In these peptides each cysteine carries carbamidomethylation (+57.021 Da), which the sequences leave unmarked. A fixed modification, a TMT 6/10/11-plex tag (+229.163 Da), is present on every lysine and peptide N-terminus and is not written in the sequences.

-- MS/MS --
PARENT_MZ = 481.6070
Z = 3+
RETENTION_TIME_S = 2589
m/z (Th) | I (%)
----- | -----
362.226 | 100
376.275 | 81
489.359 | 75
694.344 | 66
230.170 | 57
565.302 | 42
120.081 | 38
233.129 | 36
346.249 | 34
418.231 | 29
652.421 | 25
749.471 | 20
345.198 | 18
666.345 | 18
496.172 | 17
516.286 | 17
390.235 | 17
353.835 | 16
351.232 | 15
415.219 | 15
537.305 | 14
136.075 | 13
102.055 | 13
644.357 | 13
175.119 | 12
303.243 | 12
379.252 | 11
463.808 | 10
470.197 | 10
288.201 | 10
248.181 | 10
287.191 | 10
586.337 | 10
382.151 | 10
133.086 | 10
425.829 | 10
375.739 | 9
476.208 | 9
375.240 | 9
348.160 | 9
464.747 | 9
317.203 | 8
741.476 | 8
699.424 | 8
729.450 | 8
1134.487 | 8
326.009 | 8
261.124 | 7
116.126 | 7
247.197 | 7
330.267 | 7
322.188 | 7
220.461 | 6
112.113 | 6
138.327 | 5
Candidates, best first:
- GMFEPYLK	99%
Elemental formula: C63[13C]8H109N11[15N]2O16S
Error: -3.7 ppm
Explained intensity: 54%
Backbone bonds with an ion: 7 of 7
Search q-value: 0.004
Measured neutral mass: 1441.799 Da
Residues whose order the peaks leave open: none
Assignments:
| m/z | ion |
|---|---|
| 376.275 | y1 +K |
| 489.359 | y2 +L |
| 652.421 | y3 +Y |
| 749.471 | y4 +P |
| 375.240 | y4^2 |
| 287.191 | b1 +G |
| 418.231 | b2 +M |
| 565.302 | b3 +F |
| 694.344 | b4 +E |
| 390.235 | a2 |
| 537.305 | a3 |
| 666.345 | a4 |
| 233.129 | PY-28 internal |
| 261.124 | PY internal |
| 102.055 | Imm-E |
| 120.081 | Imm-F |
| 136.075 | Imm-Y |
| 230.170 | cleaved tag |

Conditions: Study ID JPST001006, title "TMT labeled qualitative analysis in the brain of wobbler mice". Biological source: Mus musculus. Conditions of this sample: material: brain; tmt mix: wobbler and wild type; fraction: 5. Protein digestion was performed with trypsin. These spectra were measured on Q Exactive.